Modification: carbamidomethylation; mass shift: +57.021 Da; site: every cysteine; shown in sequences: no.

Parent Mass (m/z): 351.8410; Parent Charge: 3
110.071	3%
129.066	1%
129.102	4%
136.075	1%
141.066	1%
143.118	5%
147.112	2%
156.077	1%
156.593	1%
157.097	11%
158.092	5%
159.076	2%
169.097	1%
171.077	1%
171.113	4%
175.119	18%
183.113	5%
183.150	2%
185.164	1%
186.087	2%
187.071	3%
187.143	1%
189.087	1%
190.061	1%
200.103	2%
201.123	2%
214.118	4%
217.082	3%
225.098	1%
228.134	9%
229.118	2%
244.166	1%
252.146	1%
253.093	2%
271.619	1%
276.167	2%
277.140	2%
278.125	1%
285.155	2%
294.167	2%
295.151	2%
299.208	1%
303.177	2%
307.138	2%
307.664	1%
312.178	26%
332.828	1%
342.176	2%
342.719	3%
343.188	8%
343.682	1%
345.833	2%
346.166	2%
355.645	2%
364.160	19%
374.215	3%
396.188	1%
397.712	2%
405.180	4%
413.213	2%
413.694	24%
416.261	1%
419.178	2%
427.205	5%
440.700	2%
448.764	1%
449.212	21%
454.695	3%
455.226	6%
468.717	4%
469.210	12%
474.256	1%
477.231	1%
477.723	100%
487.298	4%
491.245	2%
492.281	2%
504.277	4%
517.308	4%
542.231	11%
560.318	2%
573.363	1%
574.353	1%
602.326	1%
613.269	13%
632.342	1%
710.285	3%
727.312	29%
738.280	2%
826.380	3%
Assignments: y1 +R at 175.119 | y2 +H at 312.178 | y2(2+) at 156.593 | y3 +D at 427.205 | y4 +D at 542.231 | y4(2+) at 271.619 | y5 +A at 613.269 | y5(2+) at 307.138 | y6 +N at 727.312 | y6(2+) at 364.160 | y7 +V at 826.380 | y7(2+) at 413.694 | y8(2+) +A at 449.212 | y9(2+) +G at 477.723 | b2 +VG at 157.097 | b3 +A at 228.134 | y1-NH3 at 158.092 | y2-H2O at 294.167 | y2-NH3 at 295.151 | y6-NH3 at 710.285 | y6-NH3(2+) at 355.645 | y7-NH3(2+) at 405.180 | y8-NH3(2+) at 440.700 | y9-H2O(2+) at 468.717 | y9-NH3(2+) at 469.210 | a2 at 129.102 | precursor-H2O(3+) at 345.833 | precursor-NH3(3+) at 346.166 | int. GA at 129.066 | int. AV-CO at 143.118 | int. AD-CO at 159.076 | int. AV at 171.113 | int. NA at 186.087 | int. AD at 187.071 | int. VN at 214.118 | int. DH-CO at 225.098 | int. DH at 253.093 | int. AVN at 285.155 | int. GAVN at 342.176 | immonium H at 110.071
Peptide call: VGAVNADDHR
Assignment confidence: almost certain
Modifications: none; Intensity explained: 78%; Stretches of unproven order: none

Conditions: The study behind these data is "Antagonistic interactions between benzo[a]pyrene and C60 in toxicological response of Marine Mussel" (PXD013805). Organism of origin: Mytilus galloprovincialis. Sample conditions: material: digestive gland. Enzymatic digestion was performed using trypsin. Instrument used: LTQ Orbitrap Velos.